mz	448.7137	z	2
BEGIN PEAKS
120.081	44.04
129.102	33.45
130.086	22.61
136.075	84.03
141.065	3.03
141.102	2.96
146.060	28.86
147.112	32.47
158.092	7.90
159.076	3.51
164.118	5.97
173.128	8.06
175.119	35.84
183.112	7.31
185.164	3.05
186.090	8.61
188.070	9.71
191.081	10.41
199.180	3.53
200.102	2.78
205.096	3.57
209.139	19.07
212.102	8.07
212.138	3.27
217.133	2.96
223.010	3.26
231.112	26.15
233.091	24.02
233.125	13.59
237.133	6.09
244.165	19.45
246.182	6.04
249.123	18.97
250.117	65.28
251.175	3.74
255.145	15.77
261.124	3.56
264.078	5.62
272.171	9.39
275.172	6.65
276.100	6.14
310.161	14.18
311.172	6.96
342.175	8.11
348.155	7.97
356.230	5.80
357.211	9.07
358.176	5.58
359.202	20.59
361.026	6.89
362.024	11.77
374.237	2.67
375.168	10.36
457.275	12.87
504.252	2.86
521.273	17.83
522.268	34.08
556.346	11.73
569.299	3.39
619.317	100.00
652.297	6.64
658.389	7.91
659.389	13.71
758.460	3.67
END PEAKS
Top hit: NYPYSPR
ID confidence: secure, 99%
PTMs: none
Formula: C41H57N11O12
Calculated monoisotopic mass: 895.4188 Da
Precursor mass error: -6.7 ppm
Intensity explained: 44%
Cleavages seen: 5 of 6
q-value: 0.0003
Organism: Mus musculus
Residues the ladder does not order: N1-Y2
Peak identities:
BEGIN PEAKS
120.081	44.04 (?)
129.102	33.45 (?)
130.086	22.61 (?)
136.075	84.03 (imm. Y)
141.065	3.03 (?)
141.102	2.96 (?)
146.060	28.86 (?)
147.112	32.47 (?)
158.092	7.90 (y1-NH3)
159.076	3.51 (?)
164.118	5.97 (?)
173.128	8.06 (?)
175.119	35.84 (y1)
183.112	7.31 (?)
185.164	3.05 (?)
186.090	8.61 (?)
188.070	9.71 (?)
191.081	10.41 (?)
199.180	3.53 (?)
200.102	2.78 (?)
205.096	3.57 (?)
209.139	19.07 (?)
212.102	8.07 (?)
212.138	3.27 (?)
217.133	2.96 (?)
223.010	3.26 (?)
231.112	26.15 (?)
233.091	24.02 (?)
233.125	13.59 (?)
237.133	6.09 (?)
244.165	19.45 (?)
246.182	6.04 (?)
249.123	18.97 (?)
250.117	65.28 (a2)
251.175	3.74 (?)
255.145	15.77 (y2-NH3)
261.124	3.56 (int. YP)
264.078	5.62 (?)
272.171	9.39 (y2)
275.172	6.65 (?)
276.100	6.14 (?)
310.161	14.18 (y5++)
311.172	6.96 (?)
342.175	8.11 (y3-NH3)
348.155	7.97 (int. PYS)
356.230	5.80 (?)
357.211	9.07 (?)
358.176	5.58 (?)
359.202	20.59 (y3)
361.026	6.89 (?)
362.024	11.77 (?)
374.237	2.67 (?)
375.168	10.36 (b3)
457.275	12.87 (?)
504.252	2.86 (y4-H2O)
521.273	17.83 (?)
522.268	34.08 (y4)
556.346	11.73 (?)
569.299	3.39 (?)
619.317	100.00 (y5)
652.297	6.64 (?)
658.389	7.91 (?)
659.389	13.71 (?)
758.460	3.67 (?)
END PEAKS

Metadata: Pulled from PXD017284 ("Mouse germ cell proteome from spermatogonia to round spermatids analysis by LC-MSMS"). Taxonomy: Mus musculus. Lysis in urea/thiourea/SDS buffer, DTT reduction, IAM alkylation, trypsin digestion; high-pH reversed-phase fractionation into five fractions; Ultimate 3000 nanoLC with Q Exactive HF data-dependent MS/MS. Recorded for this sample: material: male germ cells; fraction: fraction 2. Cleavage enzyme: trypsin. Acquisition: HCD on Q Exactive HF.